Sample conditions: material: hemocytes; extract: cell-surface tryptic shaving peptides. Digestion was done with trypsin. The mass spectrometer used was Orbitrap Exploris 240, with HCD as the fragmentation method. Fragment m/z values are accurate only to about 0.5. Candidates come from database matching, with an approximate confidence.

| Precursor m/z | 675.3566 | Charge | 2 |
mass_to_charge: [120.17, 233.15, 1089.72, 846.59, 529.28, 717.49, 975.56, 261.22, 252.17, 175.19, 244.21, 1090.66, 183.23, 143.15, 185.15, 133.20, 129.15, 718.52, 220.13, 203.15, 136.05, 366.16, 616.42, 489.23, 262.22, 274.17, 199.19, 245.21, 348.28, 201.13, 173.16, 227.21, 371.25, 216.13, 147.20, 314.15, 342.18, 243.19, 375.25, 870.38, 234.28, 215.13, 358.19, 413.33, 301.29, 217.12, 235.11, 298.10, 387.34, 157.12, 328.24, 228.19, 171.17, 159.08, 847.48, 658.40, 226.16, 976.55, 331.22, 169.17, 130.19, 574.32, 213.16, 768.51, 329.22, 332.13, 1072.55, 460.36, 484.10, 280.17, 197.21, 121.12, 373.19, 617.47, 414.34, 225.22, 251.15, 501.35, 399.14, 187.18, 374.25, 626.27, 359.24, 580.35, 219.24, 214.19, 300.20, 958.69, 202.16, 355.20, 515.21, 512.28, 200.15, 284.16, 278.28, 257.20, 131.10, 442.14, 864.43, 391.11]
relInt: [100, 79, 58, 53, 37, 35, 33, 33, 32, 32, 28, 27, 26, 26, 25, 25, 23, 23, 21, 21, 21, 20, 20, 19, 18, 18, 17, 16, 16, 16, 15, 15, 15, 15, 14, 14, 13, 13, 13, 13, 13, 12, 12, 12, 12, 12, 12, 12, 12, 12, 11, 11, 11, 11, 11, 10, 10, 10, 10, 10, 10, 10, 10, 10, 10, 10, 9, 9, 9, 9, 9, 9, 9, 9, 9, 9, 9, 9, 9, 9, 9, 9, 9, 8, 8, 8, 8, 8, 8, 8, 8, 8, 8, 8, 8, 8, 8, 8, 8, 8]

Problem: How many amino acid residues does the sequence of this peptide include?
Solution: Residues: 11.

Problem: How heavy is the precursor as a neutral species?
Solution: 1348.699 Da; that is (m/z − 1.00728) times 2.

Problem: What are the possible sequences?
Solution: LFNEETTQIVR
Reliability: 99%

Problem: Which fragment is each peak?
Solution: 120.17 -> immonium F | 157.12 -> y1-H2O | 175.19 -> y1 | 233.15 -> a2 | 243.19 -> b2-H2O | 257.20 -> y2-NH3 | 261.22 -> b2 | 274.17 -> y2 | 358.19 -> b3-NH3 | 375.25 -> b3 | 387.34 -> y3 | 616.42 -> y5 | 617.47 -> y5 13C | 717.49 -> y6 | 846.59 -> y7 | 847.48 -> y7 13C | 975.56 -> y8 | 976.55 -> y8 13C | 1072.55 -> y9-NH3 | 1089.72 -> y9 | 1090.66 -> y9 13C

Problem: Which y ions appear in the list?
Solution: y1, y2, y3, y5, y6, y7, y8 and y9.

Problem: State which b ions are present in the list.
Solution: b2 and b3.